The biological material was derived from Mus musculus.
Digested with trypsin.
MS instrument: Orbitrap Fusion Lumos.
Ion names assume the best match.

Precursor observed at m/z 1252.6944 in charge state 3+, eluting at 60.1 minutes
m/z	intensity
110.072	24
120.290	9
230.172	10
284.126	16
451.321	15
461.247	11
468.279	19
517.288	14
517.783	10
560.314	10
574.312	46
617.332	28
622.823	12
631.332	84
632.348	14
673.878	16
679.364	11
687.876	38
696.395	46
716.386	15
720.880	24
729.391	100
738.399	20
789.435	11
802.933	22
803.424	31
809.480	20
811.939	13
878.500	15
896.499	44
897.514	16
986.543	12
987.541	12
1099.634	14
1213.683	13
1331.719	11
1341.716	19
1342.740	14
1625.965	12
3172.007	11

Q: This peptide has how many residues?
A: Residues: 31.

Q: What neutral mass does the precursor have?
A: A neutral mass of 3755.061 Da follows from (m/z − 1.00728) × 3.

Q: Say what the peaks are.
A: 110.072 [imm(H)], 284.126 [int PAD], 461.247 [y4], 468.279 [b1], 517.288 [b6^2], 560.314 [y5], 574.312 [b7^2], 622.823 [b8-NH3^2], 631.332 [b8^2], 679.364 [b9-NH3^2], 687.876 [b9^2], 696.395 [b3], 729.391 [b10-H2O^2], 738.399 [b10^2], 802.933 [b11-H2O^2], 803.424 [b11-NH3^2], 809.480 [b4], 811.939 [b11^2], 878.500 [b5-H2O], 896.499 [b5], 986.543 [y9], 987.541 [y9 13C], 1099.634 [y10], 1213.683 [y11], 1341.716 [y12]

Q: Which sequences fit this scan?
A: (tmtpro)-YLDLSHNNLTFLPADIGLLQNLQNLAVTANR
Certainty: 0.99

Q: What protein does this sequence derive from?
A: Volume-regulated anion channel subunit LRRC8A (Lrrc8a, Q80WG5), residues 689 to 719.

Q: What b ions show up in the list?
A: b1, b3, b4, b5, b6, b7, b8, b9, b10 and b11.

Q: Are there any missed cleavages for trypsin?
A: None present.

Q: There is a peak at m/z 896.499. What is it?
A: At m/z 896.499 the ion is b5, which denotes the first 5 residues (YLDLS), charge 1+.